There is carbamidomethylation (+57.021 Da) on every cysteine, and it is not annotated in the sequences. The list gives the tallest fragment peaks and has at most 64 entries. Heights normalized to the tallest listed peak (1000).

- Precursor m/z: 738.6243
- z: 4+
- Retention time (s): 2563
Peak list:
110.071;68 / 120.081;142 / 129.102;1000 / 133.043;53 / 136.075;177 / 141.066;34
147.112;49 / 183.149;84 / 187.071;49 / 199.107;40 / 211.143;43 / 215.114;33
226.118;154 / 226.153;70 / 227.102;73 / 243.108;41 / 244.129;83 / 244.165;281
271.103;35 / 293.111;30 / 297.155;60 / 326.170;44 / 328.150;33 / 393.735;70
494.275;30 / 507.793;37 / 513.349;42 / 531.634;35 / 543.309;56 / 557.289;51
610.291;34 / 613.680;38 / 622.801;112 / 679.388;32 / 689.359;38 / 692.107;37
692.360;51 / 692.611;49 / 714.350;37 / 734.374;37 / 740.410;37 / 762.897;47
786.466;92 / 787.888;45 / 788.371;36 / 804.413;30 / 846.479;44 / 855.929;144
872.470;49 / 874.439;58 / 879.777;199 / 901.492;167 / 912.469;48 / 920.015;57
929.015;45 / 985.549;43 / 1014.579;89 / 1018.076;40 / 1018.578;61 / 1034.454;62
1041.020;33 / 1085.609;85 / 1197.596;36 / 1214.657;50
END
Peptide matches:
* ADKPETTKEQLGEFYEALDCLRIPK	99%
PTMs: only the fixed ones | Formula: C130H207N33O43S | Theoretical neutral mass: 2950.4746 Da | Mass error: -2.2 ppm | Bonds covered: 16 of 24 | Measured neutral mass: 2950.468 Da
Fragment ions: y1 at 147.11, y2 at 244.17, y4 at 513.35, y6 at 786.47, y6(2+) at 393.74, y7 at 901.49, y8 at 1014.58, y8(2+) at 507.79, y9 at 1085.61, y9(2+) at 543.31, y10 at 1214.66, y11(2+) at 689.36, y12(2+) at 762.90, y14(2+) at 855.93, y15(2+) at 912.47, y17(2+) at 1041.02, y20(3+) at 804.41, y22(3+) at 879.78, y23(4+) at 692.11, b2 at 187.07, b13(2+) at 714.35, b14(2+) at 787.89, y1-18 at 129.10, y2-18 at 226.15, y20-17(2+) at 1197.60, b3-18 at 297.16, precursor-17(4+) at 734.37, internal IP-28 at 183.15, internal PE-28 at 199.11, internal IP at 211.14, internal PE at 227.10, internal DK at 244.13, internal YE at 293.11, internal PET at 328.15, internal PETTK at 557.29, immonium F at 120.08, immonium C(cam) at 133.04, immonium Y at 136.08, y23(4+) iso1 at 692.36, y23(4+) iso2 at 692.61

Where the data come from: This one is from Homo sapiens. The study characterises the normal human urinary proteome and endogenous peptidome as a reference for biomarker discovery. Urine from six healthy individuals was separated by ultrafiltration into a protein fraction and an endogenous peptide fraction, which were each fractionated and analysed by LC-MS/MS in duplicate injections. Experimental condition: material: urine; clinical group: healthy; extract: protein fraction (ultrafiltration retentate, digested); fraction: fraction 7-9; method: LC-MS/MS, Q Exactive. Which fragmentation method? HCD.